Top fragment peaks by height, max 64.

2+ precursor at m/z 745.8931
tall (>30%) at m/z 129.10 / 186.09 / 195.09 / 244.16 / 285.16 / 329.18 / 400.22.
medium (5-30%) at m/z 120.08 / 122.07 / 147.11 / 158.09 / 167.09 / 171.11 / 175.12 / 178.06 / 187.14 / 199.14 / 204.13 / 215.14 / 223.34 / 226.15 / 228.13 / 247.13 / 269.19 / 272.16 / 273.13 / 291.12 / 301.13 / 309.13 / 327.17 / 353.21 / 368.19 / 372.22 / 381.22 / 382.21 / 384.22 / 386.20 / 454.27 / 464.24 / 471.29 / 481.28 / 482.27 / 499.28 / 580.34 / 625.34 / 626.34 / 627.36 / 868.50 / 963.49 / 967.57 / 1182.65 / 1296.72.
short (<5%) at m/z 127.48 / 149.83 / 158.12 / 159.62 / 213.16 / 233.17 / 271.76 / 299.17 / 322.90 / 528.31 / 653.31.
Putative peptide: GHNTNVGAIVFHPK - 0.99
Modifications: none; Explained intensity: 32%; Bonds covered: 9 of 13; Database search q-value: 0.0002; Species: Mus musculus
Ion assignments: 195.09 (b2), 244.16 (y2), 129.10 (y1-18), 167.09 (a2), 868.50 (y8), 291.12 (b3-18), 147.11 (y1), 226.15 (y2-18), 1182.65 (y11), 1296.72 (y12), 381.22 (y3), 120.08 (imm F), 963.49 (b10), 309.13 (b3), 627.36 (y5), 967.57 (y9), 228.13 (internal VGA)

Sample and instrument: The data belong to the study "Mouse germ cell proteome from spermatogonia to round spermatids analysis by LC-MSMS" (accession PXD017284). The sample was sourced from Mus musculus. Recorded for this sample: material: male germ cells; fraction: fraction 5. Enzyme used for proteolysis: trypsin. How were the spectra acquired? On Q Exactive HF, using HCD.